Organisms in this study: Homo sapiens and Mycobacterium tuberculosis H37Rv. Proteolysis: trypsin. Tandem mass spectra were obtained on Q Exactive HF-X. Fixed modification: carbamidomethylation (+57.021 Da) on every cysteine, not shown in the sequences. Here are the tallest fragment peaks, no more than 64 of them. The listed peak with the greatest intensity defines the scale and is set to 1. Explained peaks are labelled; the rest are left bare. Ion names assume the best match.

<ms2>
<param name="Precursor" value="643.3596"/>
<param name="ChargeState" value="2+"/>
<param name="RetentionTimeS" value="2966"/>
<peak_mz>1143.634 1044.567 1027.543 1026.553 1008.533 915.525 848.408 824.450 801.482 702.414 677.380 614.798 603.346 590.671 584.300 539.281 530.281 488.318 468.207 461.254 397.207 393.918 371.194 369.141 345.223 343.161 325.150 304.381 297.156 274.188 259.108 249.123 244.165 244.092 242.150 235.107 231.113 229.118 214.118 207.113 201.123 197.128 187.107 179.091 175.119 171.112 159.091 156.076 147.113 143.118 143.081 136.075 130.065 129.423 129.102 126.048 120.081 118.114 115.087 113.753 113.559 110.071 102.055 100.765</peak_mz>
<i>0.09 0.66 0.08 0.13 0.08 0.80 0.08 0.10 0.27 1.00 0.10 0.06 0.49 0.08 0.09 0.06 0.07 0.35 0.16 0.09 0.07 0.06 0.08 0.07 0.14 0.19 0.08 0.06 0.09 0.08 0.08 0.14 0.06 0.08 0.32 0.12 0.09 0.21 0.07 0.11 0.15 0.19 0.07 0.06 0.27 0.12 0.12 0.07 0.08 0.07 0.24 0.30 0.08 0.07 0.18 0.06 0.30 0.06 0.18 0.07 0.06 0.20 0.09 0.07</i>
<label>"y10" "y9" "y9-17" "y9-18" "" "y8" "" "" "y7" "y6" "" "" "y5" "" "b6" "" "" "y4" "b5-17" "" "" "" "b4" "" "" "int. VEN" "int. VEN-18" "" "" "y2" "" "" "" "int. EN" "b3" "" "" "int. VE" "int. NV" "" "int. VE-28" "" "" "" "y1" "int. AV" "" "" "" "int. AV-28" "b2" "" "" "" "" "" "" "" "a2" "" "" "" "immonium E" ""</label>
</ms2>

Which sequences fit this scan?
AAVENVVDTIVR, 0.99

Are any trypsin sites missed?
The peptide contains none.

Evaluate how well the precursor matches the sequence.
We calculate m/z 643.3592, so the error is +0.7 ppm.

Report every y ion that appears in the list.
y1, y2, y4, y5, y6, y7, y8, y9 and y10.

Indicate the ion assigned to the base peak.
The ion y6 accounts for m/z 702.414: the last 6 residues (VDTIVR), charge 1+.